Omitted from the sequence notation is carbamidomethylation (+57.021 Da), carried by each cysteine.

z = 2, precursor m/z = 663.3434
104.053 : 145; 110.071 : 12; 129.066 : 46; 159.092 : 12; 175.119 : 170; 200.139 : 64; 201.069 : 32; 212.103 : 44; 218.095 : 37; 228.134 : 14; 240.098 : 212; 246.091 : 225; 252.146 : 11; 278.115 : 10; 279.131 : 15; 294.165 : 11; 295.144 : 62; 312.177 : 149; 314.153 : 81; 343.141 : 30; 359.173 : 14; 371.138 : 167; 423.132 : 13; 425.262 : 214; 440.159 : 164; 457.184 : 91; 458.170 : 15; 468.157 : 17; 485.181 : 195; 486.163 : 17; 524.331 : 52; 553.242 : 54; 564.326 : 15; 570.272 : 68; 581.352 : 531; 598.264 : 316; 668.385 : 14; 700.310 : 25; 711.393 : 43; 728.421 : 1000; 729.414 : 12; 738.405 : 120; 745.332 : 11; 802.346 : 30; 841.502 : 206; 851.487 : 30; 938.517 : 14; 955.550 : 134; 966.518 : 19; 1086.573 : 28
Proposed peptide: (pyro)-QQMNIFGVIHR
Assignment confidence: secure
Calculated monoisotopic mass: 1324.6710 Da | Error: +0.9 ppm | Cleavages seen: 9 of 10 | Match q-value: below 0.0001 | Protein: Alpha-1,4 glucan phosphorylase (SMACR_09126, A0A8S8ZGG3) | Protein's organism: Sordaria macrospora | Measured neutral mass: 1324.672 Da | Residues whose order the peaks leave open: Q1-Q2
Fragment matches: 104.053 [immonium M], 110.071 [immonium H], 175.119 [y1], 200.139 [internal-NI-CO], 212.103 [a2], 218.095 [internal-MN-CO], 228.134 [internal-NI], 240.098 [b2], 246.091 [internal-MN], 294.165 [y2-H2O], 312.177 [y2], 343.141 [a3], 359.173 [internal-MNI], 371.138 [b3], 425.262 [y3], 457.184 [a4], 468.157 [b4-NH3], 485.181 [b4], 524.331 [y4], 564.326 [y5-NH3], 570.272 [a5], 581.352 [y5], 598.264 [b5], 711.393 [y6-NH3], 728.421 [y6], 745.332 [b6], 802.346 [b7], 841.502 [y7], 938.517 [y8-NH3], 955.550 [y8]

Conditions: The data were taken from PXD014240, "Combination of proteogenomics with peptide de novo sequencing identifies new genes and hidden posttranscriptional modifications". The origin of the sample is Sordaria macrospora. Sample details: strain: R19027 (wild type); genotype: wild type; genome: PRJNA391581; material: mycelium; time: 7 days; medium: BMM liquid medium; method: trypsin digestion, pH 8. Digestion: trypsin.